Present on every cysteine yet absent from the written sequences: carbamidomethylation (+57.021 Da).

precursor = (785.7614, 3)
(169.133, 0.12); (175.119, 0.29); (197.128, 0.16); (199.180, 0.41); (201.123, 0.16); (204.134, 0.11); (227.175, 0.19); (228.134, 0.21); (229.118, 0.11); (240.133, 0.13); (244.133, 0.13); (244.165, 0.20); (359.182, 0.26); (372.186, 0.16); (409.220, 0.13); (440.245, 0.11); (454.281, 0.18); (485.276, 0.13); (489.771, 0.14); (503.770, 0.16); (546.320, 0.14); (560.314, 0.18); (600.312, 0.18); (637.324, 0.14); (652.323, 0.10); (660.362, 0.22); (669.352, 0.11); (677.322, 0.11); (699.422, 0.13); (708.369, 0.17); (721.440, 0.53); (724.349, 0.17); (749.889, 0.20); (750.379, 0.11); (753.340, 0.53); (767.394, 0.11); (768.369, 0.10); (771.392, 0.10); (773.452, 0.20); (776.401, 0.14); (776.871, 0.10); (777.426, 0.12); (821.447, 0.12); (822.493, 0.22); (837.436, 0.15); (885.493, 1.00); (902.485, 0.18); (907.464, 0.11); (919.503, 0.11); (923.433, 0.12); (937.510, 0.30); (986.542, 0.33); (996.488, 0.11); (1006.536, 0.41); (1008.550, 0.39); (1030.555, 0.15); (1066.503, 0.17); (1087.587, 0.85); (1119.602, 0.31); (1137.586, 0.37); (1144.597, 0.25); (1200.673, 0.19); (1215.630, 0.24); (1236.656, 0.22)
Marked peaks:
169.133,a2
197.128,b2
204.134,y2
454.281,y4
503.770,b10^2
560.314,b11^2
721.440,y7
767.394,b15^2
777.426,y15^2
822.493,y8
919.503,y9-H2O
937.510,y9
1006.536,b10
1008.550,y10
1119.602,b11
1137.586,y11
1200.673,b12-H2O
1236.656,y12
Matches:
#1 VPASKAFTGFIVEADTPGIHIGK [firm]
Modified residues: none | Chemical formula: C109H171N27O31 | Precursor mass error: -0.5 ppm | Matched intensity: 31% | Bonds covered: 11 of 22 | Protein match: Medium-chain specific acyl-CoA dehydrogenase, mitochondrial (Acadm, P45952) | Species: Mus musculus | Precursor neutral mass: 2354.262 Da

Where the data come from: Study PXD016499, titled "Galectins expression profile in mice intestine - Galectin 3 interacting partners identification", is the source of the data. Sample: Mus musculus. Digestion was done with trypsin. Fragmentation: HCD.